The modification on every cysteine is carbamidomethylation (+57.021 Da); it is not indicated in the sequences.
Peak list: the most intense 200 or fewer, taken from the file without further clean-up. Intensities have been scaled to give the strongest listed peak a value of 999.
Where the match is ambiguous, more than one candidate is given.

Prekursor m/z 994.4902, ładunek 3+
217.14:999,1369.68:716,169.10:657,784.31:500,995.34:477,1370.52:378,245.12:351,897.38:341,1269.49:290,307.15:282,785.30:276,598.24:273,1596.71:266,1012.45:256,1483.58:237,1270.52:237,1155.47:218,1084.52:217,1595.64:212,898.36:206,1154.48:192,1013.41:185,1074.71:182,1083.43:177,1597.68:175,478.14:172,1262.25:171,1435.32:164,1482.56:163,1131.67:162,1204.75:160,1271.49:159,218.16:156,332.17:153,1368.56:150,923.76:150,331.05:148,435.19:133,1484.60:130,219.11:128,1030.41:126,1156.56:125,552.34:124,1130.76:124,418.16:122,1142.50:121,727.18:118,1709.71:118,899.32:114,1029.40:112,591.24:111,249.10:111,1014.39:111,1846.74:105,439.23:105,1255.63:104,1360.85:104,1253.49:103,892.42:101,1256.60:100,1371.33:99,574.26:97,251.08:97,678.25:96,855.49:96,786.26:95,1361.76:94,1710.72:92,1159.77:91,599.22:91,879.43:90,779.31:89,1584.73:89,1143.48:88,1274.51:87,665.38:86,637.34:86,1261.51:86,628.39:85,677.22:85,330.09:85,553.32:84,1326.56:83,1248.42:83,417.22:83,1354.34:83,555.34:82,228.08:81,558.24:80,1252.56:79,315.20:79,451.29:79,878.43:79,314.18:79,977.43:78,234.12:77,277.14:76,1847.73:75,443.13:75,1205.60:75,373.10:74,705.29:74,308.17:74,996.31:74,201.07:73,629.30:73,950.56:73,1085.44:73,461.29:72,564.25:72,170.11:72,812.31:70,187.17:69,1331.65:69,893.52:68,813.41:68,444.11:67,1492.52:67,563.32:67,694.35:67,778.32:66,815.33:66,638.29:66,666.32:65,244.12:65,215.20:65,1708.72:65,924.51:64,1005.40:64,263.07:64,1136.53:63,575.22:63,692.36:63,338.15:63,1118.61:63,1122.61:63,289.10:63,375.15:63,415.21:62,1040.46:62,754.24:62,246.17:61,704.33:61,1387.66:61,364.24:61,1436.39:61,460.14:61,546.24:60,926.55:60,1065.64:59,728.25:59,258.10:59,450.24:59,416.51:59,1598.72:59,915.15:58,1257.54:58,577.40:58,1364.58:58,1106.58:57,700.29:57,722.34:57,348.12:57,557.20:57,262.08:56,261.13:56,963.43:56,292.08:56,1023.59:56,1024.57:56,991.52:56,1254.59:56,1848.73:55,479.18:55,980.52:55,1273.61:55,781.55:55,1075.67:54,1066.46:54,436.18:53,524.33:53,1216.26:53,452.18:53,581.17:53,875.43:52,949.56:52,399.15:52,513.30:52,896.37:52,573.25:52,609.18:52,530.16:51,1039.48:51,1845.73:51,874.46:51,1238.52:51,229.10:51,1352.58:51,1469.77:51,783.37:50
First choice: IMSENFLTSIHILNVDAADIGEYQCK 90%
Calculated monoisotopic mass: 2980.4310 Da
Source protein: Titin (TTN, Q8WZ42)
Position in protein: 8374-8399
Marked peaks: 307.15 is y2 +CK, 435.19 is y3 +Q, 598.24 is y4 +Y, 727.18 is y5 +E, 784.31 is y6 +G, 897.38 is y7 +I, 1012.45 is y8 +D, 1083.43 is y9 +A, 1154.48 is y10 +A, 1269.49 is y11 +D, 1368.56 is y12 +V, 1482.56 is y13 +N, 1595.64 is y14 +L, 1708.72 is y15 +I, 923.76 is y16^2+ +H, 1130.76 is y20^2+, 245.12 is b2 +IM, 332.17 is b3 +S, 461.29 is b4 +E, 722.34 is b6 +NF, 1136.53 is b10, 1273.61 is b11 +H, 637.34 is b11^2+, 289.10 is y2-H2O, 581.17 is y4-NH3, 879.43 is y7-H2O, 443.13 is b4-H2O, 557.20 is b5-H2O, 558.24 is b5-NH3, 704.33 is b6-H2O, 705.29 is b6-NH3, 1005.40 is b9-H2O, 1255.63 is b11-H2O, 217.14 is a2, 418.16 is y3-NH3 or b7^2+, 436.18 is y3 iso1, 599.22 is y4 iso1, 728.25 is y5 iso1, 785.30 is y6 iso1, 898.36 is y7 iso1, 1013.41 is y8 iso1, 1270.52 is y11 iso1

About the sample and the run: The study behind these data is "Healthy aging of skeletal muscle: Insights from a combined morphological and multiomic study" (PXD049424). In terms of species, the sample is from Homo sapiens. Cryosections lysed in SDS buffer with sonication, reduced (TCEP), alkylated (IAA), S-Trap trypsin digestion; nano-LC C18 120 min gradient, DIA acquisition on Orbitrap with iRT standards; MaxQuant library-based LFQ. Recorded for this sample: material: skeletal muscle biopsy; clinical group: healthy (no neuromuscular disorder); extract: whole tissue protein lysate, tryptic digest. Enzyme used for proteolysis: trypsin. Instrument: Orbitrap Fusion Lumos; fragmentation: HCD. Fragments were measured at unit resolution, so match them within 0.5 m/z.